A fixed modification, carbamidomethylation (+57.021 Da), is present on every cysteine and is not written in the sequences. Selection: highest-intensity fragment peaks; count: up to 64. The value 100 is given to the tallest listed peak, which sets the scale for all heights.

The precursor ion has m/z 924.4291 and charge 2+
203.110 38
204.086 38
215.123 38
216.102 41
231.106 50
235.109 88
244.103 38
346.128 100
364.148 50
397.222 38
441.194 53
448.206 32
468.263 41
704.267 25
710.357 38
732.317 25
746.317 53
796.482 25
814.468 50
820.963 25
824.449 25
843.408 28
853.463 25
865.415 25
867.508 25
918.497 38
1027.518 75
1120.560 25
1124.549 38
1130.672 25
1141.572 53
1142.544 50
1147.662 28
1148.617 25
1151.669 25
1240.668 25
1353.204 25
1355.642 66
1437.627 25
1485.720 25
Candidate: DFTEDVNCAFEFLLK - high
Modifications: only the fixed ones; Molecular formula: C84H122N18O27S; Mass error: -0.6 ppm; Explained intensity: 25%; Cleavages seen: 5 of 14; Protein match: Mediator of RNA polymerase II transcription subunit 24 (MED24, O75448); Position in protein: 329-343; Taxon: Homo sapiens; Observed mass: 1846.844 Da
Annotation: 867.51 (y_7) | 1027.52 (y_8) | 1141.57 (y_9) | 1355.64 (y_11) | 364.15 (b_3) | 1124.55 (y_9-NH3) | 235.11 (a_2)

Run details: The sample derives from Homo sapiens. Conditions of this sample: material: induced pluripotent stem cells; strain: 32R1-P32. Protein digestion was performed with trypsin. Measured on TripleTOF 5600.